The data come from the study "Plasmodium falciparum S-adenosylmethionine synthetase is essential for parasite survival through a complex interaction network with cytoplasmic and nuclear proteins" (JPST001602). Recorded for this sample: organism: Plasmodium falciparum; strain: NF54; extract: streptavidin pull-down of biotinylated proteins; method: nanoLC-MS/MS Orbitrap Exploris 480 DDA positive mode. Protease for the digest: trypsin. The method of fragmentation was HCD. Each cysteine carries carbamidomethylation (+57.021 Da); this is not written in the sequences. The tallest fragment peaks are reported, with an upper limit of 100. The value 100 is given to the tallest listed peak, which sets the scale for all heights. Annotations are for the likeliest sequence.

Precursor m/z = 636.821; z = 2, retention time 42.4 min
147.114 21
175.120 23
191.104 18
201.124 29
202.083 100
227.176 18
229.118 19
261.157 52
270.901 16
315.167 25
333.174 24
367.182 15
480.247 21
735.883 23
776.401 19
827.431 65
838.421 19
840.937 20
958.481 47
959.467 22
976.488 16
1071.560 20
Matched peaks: 147.114: y1 +K, 333.174: y3 +GE, 480.247: y4 +F, 827.431: y7 +SLF, 958.481: y8 +M, 1071.560: y9 +I, 202.083: b2 +SN, 315.167: b3 +I, 201.124: internal SL
Rank 1: SNIMSLFFGEK
Assignment confidence: 0.99
Mods: none
Chemical formula: C58H89N13O17S
Share of listed intensity explained: 56%
Backbone bonds with an ion: 6 of 10
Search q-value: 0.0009
Observed mass: 1271.627 Da
Order not fixed by the main ion series: S1-N2, S5-F7, G9-E10